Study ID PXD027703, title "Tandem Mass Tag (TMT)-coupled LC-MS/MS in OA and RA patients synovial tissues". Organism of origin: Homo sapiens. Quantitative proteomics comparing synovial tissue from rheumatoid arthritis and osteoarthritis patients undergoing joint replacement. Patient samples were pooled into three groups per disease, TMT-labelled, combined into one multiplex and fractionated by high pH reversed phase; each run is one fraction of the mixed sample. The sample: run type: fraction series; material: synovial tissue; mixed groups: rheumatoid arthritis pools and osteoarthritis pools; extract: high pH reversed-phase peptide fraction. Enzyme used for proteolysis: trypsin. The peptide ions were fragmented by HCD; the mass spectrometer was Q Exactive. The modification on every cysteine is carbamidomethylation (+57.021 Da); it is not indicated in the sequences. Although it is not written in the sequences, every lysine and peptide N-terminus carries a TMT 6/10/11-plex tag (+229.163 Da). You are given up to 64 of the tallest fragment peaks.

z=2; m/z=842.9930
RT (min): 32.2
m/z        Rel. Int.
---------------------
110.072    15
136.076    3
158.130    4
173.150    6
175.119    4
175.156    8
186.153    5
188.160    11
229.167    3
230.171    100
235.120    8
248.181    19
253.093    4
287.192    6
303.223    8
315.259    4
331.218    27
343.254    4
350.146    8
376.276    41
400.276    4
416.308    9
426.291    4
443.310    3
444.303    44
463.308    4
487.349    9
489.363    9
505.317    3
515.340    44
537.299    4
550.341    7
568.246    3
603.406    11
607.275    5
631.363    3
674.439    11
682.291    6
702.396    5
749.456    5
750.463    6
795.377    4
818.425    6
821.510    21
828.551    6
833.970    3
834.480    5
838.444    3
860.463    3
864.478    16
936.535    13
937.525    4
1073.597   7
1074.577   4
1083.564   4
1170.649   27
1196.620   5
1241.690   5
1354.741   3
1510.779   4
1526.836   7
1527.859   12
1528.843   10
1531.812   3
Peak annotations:
y1 +K	376.276
y2 +I	489.363
y3 +N	603.406
y4 +A	674.439
y5 +F	821.510
y6 +D	936.535
y7 +H	1073.597
y7 2+	537.299
y8 +P	1170.649
y9 +A	1241.690
b1 +T	331.218
b2 +L	444.303
b3 +A	515.340
b5 +PH	749.456
b6 +D	864.478
b9 +FAN	1196.620
b2-H2O	426.291
a1	303.223
a2	416.308
a3	487.349
p-NH3 2+	834.480
int. PH	235.120
int. HD	253.093
int. PHD	350.146
int. PHDFAN	682.291
Imm-H	110.072
intact tag	230.171
Ranked matches:
1) TLAPHDFANIK | 0.99
Mods: only the fixed ones
Elemental formula: C72[13C]8H127N17[15N]2O20
Precursor error: +0.0 ppm
Matched intensity: 70%
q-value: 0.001
Observed mass: 1683.971 Da
Order not fixed by the main ion series: none